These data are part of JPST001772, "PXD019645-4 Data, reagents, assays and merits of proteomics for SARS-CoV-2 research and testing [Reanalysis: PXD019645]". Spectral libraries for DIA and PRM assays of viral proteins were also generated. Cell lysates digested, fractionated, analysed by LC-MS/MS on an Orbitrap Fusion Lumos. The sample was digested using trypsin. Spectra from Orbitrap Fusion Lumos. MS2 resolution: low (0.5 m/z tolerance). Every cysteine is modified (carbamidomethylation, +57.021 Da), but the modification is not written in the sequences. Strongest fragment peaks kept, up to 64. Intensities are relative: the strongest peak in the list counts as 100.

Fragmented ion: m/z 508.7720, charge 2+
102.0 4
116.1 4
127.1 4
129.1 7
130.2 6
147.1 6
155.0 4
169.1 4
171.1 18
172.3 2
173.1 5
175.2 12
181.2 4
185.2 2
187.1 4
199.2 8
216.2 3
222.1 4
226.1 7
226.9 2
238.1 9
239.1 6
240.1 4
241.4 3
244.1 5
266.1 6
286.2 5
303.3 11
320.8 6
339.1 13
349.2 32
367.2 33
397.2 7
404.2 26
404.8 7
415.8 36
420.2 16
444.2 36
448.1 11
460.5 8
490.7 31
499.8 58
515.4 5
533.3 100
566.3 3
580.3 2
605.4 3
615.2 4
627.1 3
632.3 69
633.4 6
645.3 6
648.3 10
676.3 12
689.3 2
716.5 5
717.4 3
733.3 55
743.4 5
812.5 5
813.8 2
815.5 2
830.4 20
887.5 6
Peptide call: EGPTVETKR, 0.99
Mods: none | Formula: C42H73N13O16 | Calculated monoisotopic mass: 1015.5298 Da | Mass error: -0.4 ppm | Bond coverage: 8 of 8 | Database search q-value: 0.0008 | Observed mass: 1015.529 Da
Peak annotations: 102.0 is a1, 169.1 is b2-H2O, 175.2 is y1, 187.1 is b2, 266.1 is b3-H2O, 286.2 is y2-NH3, 303.3 is y2, 367.2 is y6^2, 404.2 is y3, 415.8 is y7^2, 444.2 is y8^2, 499.8 is prec-H2O^2, 533.3 is y4, 632.3 is y5, 633.4 is y5 iso1, 733.3 is y6, 830.4 is y7, 887.5 is y8